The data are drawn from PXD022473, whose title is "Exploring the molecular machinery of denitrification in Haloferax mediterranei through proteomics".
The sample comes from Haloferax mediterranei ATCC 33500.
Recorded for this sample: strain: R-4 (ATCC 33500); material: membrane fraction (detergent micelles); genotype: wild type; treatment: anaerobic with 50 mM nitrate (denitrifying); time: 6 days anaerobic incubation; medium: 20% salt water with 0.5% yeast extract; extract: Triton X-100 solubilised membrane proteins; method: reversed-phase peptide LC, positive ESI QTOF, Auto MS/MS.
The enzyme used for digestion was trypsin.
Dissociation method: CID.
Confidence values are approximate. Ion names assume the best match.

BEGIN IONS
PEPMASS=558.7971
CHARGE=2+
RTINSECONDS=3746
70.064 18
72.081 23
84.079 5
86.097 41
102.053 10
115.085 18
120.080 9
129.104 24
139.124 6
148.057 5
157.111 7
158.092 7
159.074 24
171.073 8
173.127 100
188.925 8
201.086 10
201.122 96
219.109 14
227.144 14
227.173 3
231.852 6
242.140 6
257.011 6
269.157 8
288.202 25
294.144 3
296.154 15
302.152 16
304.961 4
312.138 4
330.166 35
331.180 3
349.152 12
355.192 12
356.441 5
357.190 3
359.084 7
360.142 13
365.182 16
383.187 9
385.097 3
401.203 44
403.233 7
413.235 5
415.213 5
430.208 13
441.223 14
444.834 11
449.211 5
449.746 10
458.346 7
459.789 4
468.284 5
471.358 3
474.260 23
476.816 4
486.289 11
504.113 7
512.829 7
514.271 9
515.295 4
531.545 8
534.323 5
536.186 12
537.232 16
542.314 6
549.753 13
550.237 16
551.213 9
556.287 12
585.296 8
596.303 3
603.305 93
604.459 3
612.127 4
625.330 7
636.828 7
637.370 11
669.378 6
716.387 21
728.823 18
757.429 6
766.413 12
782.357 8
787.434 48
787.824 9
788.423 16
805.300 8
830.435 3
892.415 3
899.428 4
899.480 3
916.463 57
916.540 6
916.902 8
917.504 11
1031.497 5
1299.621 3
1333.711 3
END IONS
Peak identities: 288.202 y2 +LR, 403.233 y3 +D, 474.260 y4 +A, 603.305 y5 +E, 716.387 y6 +I, 787.434 y7 +A, 916.463 y8 +E, 201.122 b2 +SL, 330.166 b3 +E, 401.203 b4 +A, 158.092 y1-NH3, 585.296 y5-H2O, 383.187 b4-H2O, 625.330 b6-H2O, 173.127 a2, 201.086 internal EA, 86.097 Imm-L/I, 102.053 Imm-E
Proposed sequence: SLEAIEADLR
Posterior probability: 99%
Also possible: none
Modifications: none
Molecular formula: C47H81N13O18
Theoretical neutral mass: 1115.5823 Da
Precursor error: -2.3 ppm
Share of listed intensity explained: 48%
Bond coverage: 7 of 9
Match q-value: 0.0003
Protein: Major facilitator transporter (csbC, I3R1Y3)
Observed mass: 1115.580 Da
Order not shown by the fragments: S1-L2, L9-R10